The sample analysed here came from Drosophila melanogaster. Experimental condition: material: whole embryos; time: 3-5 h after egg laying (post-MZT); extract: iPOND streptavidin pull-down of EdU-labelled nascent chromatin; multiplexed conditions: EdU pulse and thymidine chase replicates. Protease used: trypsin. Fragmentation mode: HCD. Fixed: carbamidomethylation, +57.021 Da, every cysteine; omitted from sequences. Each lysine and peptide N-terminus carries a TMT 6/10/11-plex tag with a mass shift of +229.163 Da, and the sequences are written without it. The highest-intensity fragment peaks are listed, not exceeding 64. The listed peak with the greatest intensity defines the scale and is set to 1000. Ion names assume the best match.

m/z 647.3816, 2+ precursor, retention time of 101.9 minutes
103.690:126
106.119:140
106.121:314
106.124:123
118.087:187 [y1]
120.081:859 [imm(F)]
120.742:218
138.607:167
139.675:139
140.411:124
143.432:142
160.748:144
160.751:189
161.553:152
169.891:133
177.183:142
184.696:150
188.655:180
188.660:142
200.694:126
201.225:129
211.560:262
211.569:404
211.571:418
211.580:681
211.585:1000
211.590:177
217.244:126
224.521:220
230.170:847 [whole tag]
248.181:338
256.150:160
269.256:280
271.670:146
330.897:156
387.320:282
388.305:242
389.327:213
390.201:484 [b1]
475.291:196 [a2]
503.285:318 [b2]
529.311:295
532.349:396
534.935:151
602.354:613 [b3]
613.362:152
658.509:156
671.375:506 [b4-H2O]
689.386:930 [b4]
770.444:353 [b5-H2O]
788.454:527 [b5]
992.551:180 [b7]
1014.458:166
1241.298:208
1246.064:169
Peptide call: CIVSVFGLAV, 90%
Formula: C57[13C]4H101N12[15N]O15S; Backbone bonds with an ion: 7 of 9; Precursor neutral mass: 1292.749 Da; Termini: one end was not made by the enzyme; Order not shown by the fragments: F6-G7, L8-A9